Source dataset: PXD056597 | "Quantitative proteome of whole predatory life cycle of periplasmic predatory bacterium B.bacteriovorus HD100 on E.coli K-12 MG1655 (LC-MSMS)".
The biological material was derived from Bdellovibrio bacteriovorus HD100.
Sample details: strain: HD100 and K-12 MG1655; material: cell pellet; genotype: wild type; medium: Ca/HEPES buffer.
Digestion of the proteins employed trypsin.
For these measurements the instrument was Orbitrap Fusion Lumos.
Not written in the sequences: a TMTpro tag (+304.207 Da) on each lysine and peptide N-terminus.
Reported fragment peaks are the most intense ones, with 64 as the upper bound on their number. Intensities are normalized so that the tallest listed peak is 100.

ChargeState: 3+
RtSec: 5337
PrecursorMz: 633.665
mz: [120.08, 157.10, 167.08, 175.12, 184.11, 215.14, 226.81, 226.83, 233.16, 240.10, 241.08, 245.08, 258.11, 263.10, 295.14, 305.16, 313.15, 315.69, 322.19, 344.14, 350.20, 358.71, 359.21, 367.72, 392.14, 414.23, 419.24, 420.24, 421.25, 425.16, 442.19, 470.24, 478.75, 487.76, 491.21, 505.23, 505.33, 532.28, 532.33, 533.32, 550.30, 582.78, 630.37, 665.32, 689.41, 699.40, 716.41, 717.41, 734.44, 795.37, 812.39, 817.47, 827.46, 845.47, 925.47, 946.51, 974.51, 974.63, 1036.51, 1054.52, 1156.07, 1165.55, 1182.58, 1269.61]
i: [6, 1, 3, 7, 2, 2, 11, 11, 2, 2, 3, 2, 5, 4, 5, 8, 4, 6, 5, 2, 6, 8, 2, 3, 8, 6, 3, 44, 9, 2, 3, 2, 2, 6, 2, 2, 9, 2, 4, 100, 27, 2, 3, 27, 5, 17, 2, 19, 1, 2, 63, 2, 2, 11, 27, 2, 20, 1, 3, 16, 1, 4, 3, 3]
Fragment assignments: 175.12: y1+, 322.19: y2+, 421.25: y3+, 550.30: y4+, 665.32: y5+, 812.39: y6+, 925.47: y7+, 1054.52: y8+, 1182.58: y9+, 1269.61: y10+, 420.24: b1+, 533.32: b2+, 630.37: b3+, 717.41: b4+, 845.47: b5+, 974.51: b6+, 305.16: y2-NH3+, 1036.51: y8-H2O+, 1165.55: y9-NH3+, 582.78: y9-H2O++, 699.40: b4-H2O+, 827.46: b5-H2O+, 505.33: a2+, 689.41: a4+, 817.47: a5+, 946.51: a6+, 240.10: int. QE-H2O, 245.08: int. DE, 258.11: int. QE, 263.10: int. FD, 295.14: int. PSQ-H2O, 313.15: int. PSQ, 344.14: int. DEV, 392.14: int. FDE, 442.19: int. PSQE, 491.21: int. FDEV, 505.23: int. EIFD, 120.08: immonium F
Top candidate: DLPSQEIFDEVFR
Probability correct: 99%
Elemental formula: C80[13C]7H132N18[15N]2O27
Explained intensity: 84%
Cleavages seen: 12 of 12
From protein: HD-GYP domain-containing protein (Bd1822, Q6MM25)
Protein positions: 271-283
Protein's organism: Bdellovibrio bacteriovorus
Measured neutral mass: 1897.973 Da